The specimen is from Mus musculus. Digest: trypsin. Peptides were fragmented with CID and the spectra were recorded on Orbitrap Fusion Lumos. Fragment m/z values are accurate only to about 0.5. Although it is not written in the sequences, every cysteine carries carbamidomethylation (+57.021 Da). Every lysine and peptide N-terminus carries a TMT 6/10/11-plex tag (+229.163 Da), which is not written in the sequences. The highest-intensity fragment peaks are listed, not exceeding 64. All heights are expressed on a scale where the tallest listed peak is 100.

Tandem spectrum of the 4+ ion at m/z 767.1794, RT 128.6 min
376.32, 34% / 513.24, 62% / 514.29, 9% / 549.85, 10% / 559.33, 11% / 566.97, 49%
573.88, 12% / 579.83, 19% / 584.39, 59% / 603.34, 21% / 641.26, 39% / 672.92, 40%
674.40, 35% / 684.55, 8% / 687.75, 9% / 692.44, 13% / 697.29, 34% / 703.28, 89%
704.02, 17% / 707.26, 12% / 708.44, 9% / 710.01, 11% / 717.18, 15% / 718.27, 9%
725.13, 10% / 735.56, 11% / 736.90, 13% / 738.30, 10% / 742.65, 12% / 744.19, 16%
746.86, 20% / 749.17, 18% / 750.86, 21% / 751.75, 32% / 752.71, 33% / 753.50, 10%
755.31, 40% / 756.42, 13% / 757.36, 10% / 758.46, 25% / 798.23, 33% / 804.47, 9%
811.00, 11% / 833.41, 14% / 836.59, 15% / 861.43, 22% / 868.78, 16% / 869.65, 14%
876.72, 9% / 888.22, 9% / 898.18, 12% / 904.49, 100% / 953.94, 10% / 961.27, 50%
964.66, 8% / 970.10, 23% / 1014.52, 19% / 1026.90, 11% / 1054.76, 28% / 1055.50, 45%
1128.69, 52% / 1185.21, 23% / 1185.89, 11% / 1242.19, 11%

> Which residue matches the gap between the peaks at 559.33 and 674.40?
Between the peaks lies a gap of 115.07, matching aspartate (D), for which the residue mass is 115.03.

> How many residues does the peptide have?
The peptide is 22 residues long.

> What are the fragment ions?
904.49 b13(2+), 513.24 y2, 584.39 y3, 1128.69 b17(2+), 961.27 b14(2+), 566.97 b6(2+), 1055.50 b16(2+), 672.92 b8(2+), 674.40 b4, 697.29 y4, 376.32 y1, 798.23 y18(3+), 1185.21 b18(2+), 861.43 y14(2+), 1014.52 y7, 833.41 b11(2+) or y13(2+), 559.33 b3, 1026.90 b15(2+), 514.29 y2 isotope

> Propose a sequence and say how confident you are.
TLDDTKPDGTYAAIMGFILAHK
Est. probability: 99%
Competing matches: none close

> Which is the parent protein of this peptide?
Amine oxidase [flavin-containing] B (Maob, Q8BW75), residues 327 to 348.

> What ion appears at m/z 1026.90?
m/z 1026.90 corresponds to b15(2+), i.e. the first 15 residues (TLDDTKPDGTYAAIM), charge 2+.

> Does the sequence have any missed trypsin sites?
Missed sites: 0.

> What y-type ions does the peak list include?
y1, y2, y3, y4, y7, y14 and y18.